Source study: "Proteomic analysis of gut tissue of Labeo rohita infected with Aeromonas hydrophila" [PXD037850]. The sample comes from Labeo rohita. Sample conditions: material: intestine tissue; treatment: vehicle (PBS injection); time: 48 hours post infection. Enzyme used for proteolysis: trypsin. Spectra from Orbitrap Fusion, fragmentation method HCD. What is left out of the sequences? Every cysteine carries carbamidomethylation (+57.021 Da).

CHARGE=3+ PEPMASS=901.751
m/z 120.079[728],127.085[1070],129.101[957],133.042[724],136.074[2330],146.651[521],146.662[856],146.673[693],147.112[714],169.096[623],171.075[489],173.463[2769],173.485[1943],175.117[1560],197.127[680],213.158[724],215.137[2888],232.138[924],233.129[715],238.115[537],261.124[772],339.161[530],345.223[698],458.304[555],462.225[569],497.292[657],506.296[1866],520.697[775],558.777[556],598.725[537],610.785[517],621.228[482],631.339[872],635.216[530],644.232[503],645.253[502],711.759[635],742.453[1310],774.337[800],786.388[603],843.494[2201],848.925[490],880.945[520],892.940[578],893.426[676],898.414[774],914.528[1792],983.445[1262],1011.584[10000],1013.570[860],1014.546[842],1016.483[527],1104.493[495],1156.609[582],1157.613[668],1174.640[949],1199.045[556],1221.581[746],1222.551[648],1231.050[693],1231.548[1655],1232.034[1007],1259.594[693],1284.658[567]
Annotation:
133.042 → C(cam) immonium
136.074 → Y immonium
169.096 → internal AP
175.117 → y1
215.137 → a2
232.138 → y2
345.223 → y3
458.304 → y4
497.292 → y10-H2O^2
506.296 → y10^2
742.453 → y7
843.494 → y8
914.528 → y9
1011.584 → y10
1157.613 → y11-NH3
1174.640 → y11
1199.045 → y23-CH4SO^2
1231.050 → y23^2
1231.548 → y23^2+i
Proposed peptide: ELPSAPHGCM[Oxidation]EGSCYPATGNLLIGR
Reliability: 0.50
Alternatives: ELPSAP[Oxidation]HGCMEGSCYPATGNLLIGR 0.20; ELP[Oxidation]SAPHGCMEGSCYPATGNLLIGR 0.20